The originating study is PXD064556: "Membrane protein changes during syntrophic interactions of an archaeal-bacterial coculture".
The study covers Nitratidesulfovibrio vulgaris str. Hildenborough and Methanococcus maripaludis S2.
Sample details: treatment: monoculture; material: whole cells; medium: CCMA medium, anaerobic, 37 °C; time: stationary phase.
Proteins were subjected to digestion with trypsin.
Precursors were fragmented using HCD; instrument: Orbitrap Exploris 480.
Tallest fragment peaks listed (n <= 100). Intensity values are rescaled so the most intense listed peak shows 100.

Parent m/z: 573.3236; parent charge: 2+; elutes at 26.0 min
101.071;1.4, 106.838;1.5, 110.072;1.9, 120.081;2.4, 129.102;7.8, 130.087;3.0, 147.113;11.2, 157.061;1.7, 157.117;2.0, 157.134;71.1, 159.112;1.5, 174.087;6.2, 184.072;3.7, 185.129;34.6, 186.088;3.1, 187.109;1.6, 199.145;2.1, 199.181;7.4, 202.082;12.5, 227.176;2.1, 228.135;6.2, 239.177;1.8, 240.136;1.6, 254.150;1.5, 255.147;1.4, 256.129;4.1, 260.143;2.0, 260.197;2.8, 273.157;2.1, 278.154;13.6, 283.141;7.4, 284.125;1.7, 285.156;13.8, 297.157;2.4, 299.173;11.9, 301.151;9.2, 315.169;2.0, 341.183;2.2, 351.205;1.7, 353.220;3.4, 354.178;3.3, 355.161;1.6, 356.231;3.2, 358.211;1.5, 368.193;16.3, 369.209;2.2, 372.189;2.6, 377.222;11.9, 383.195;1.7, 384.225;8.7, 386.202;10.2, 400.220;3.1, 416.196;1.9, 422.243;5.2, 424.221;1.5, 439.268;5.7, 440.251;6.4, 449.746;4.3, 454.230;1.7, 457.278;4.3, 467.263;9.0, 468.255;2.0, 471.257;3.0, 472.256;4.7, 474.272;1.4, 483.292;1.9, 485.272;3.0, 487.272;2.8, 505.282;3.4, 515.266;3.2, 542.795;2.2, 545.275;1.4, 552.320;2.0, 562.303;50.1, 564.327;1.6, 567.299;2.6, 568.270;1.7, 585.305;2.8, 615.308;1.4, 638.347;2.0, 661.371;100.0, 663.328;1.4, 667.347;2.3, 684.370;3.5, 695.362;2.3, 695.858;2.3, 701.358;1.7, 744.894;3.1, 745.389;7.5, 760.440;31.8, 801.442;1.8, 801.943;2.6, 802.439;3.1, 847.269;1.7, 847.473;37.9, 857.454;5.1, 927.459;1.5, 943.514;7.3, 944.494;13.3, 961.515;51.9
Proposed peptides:
  ALNSVVGQVMK: 99%
PTMs: none
Calculated monoisotopic mass: 1144.6274 Da
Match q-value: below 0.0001
Species: Methanococcus maripaludis
Order taken from the database: A1-L2
Ions assigned: 147.113: y1, 278.154: y2, 377.222: y3, 505.282: y4, 562.303: y5, 661.371: y6, 760.440: y7, 847.473: y8, 961.515: y9, 185.129: b2, 299.173: b3, 386.202: b4, 485.272: b5, 129.102: y1-H2O, 130.087: y1-NH3, 260.143: y2-H2O, 487.272: y4-H2O, 545.275: y5-NH3, 944.494: y9-NH3, 472.256: y9-H2O++, 368.193: b4-H2O, 467.263: b5-H2O, 157.134: a2, 358.211: a4, 457.278: a5, 159.112: int. SV-CO, 174.087: int. NS-CO, 184.072: int. NS-H2O, 186.088: int. GQ, 187.109: int. SV, 199.145: int. VV, 202.082: int. NS, 228.135: int. LN, 283.141: int. NSV-H2O, 285.156: int. VGQ, 297.157: int. LNS-H2O, 301.151: int. NSV, 315.169: int. LNS, 384.225: int. VVGQ, 400.220: int. NSVV, 416.196: int. GQVM, 101.071: imm Q